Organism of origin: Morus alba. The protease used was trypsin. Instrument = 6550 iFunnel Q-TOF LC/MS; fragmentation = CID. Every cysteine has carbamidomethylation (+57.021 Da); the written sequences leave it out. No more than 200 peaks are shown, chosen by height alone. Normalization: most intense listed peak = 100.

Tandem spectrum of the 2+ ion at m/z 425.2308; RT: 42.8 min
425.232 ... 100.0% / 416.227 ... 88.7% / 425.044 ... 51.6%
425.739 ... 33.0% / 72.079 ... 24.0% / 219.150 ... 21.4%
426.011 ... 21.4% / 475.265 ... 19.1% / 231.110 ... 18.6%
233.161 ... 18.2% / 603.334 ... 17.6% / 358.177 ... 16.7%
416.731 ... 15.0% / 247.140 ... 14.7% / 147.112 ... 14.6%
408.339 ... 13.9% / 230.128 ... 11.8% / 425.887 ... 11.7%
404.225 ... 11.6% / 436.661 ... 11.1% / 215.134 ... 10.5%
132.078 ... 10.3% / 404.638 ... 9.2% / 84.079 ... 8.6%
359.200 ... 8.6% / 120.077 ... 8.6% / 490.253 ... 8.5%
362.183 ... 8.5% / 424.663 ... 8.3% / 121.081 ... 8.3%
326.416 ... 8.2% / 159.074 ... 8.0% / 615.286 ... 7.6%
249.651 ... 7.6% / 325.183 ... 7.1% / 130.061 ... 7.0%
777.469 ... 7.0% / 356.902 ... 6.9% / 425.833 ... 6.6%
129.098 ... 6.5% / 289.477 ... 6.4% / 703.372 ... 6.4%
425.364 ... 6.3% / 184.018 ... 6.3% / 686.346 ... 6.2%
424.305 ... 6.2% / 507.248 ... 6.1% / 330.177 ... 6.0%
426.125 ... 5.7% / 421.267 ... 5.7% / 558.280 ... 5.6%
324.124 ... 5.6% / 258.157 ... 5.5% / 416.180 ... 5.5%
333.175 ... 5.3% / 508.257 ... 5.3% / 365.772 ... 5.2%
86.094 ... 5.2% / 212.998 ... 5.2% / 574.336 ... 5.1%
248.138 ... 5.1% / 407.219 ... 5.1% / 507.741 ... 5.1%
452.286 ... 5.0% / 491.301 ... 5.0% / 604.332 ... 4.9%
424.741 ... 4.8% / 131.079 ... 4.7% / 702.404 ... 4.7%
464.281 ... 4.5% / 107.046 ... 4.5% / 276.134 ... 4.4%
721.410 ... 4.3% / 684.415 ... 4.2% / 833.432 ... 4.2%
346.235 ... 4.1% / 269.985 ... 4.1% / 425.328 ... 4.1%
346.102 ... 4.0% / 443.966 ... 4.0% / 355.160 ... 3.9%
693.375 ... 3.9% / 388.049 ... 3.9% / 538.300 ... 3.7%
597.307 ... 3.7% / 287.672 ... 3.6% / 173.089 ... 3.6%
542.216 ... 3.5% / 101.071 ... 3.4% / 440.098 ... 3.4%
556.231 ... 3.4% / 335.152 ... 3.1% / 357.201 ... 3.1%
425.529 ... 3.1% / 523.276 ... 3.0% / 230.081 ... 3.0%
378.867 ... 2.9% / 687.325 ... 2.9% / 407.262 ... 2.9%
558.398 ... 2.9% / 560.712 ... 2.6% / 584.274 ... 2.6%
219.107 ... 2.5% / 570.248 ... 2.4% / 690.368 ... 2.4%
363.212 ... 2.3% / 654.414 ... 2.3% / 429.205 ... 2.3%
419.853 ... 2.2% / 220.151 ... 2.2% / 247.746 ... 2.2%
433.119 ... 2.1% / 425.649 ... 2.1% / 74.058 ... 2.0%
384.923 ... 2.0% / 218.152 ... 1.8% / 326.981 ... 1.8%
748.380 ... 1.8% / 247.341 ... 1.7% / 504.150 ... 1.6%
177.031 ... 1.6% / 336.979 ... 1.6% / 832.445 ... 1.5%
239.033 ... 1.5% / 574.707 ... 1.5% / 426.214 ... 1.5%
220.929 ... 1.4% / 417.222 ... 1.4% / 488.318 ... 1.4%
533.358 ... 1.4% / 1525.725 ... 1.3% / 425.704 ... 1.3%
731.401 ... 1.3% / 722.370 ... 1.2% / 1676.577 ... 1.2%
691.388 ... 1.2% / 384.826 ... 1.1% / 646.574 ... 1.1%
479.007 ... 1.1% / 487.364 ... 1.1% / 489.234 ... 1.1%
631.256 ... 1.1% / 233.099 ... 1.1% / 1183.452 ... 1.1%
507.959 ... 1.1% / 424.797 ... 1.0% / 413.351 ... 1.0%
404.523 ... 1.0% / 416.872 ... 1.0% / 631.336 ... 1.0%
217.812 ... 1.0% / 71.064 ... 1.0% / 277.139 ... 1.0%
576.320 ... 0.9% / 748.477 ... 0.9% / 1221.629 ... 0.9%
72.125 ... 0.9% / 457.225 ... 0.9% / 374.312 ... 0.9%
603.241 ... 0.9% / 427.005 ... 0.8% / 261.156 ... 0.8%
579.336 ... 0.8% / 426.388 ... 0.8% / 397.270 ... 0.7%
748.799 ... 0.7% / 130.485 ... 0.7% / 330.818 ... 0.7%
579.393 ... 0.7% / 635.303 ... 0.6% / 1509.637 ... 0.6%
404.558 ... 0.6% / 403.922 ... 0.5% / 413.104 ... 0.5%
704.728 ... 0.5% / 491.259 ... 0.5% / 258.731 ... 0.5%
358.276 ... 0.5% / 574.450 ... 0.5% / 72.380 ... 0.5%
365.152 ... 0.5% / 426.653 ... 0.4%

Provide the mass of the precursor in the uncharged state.
Neutral mass: 848.447 Da; formula: (m/z − 1.00728) × 2.

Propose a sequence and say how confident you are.
QFVAWAK
Assignment confidence: highly likely, 90%
Competing matches: none found

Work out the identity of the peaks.
72.079  imm V
101.071  a1
147.112  y1
218.152  y2
248.138  a2
276.134  b2
277.139  b2+i
287.672  y5^2
358.177  b3-17
404.225  y3
416.227  prec-18^2
416.731  prec-18^2+i
425.232  prec^2
475.265  y4
574.336  y5
615.286  b5-17
721.410  y6

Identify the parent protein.
Translationally-controlled tumor protein homolog (L484_023512, W9RVE9, Morus notabilis), residues 86 to 92.

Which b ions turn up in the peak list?
b2.

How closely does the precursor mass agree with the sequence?
Compared with the calculated m/z (425.2345), the error amounts to -8.7 ppm.

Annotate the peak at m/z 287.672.
Ion: y5^2. m/z: 287.672. Corresponds to the last 5 residues (VAWAK), charge 2+.